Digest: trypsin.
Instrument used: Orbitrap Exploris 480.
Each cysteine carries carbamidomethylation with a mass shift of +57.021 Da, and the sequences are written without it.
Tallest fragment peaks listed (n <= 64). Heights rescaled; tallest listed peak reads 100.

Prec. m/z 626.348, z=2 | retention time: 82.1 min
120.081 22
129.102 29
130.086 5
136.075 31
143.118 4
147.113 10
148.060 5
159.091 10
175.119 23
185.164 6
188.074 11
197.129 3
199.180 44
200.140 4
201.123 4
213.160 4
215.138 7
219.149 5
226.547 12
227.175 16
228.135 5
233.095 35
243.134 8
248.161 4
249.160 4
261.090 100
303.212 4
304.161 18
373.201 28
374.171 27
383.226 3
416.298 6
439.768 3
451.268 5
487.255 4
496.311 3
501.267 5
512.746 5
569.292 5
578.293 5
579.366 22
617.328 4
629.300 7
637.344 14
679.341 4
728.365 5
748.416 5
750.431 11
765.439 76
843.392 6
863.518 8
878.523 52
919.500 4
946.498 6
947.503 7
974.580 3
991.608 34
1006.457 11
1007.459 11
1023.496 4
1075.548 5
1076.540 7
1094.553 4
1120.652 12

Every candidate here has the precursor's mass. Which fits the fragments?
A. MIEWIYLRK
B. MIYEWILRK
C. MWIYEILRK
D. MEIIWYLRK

Option D, MEIIWYLRK. Totals of matched b and y ions: 8 for A, 4 for B, 4 for C and 14 for D.

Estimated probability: 99%
Peak labels: 147.113 is y(1) | 303.212 is y(2) | 416.298 is y(3) | 579.366 is y(4) | 765.439 is y(5) | 383.226 is y(5)++ | 878.523 is y(6) | 439.768 is y(6)++ | 991.608 is y(7) | 496.311 is y(7)++ | 1120.652 is y(8) | 261.090 is b(2) | 374.171 is b(3) | 487.255 is b(4) | 129.102 is y(1)-H2O | 130.086 is y(1)-NH3 | 748.416 is y(5)-NH3 | 974.580 is y(7)-NH3 | 233.095 is a(2) | 199.180 is internal-II-CO | 215.138 is internal-EI-CO | 227.175 is internal-II | 243.134 is internal-EI | 136.075 is immonium Y | 159.091 is immonium W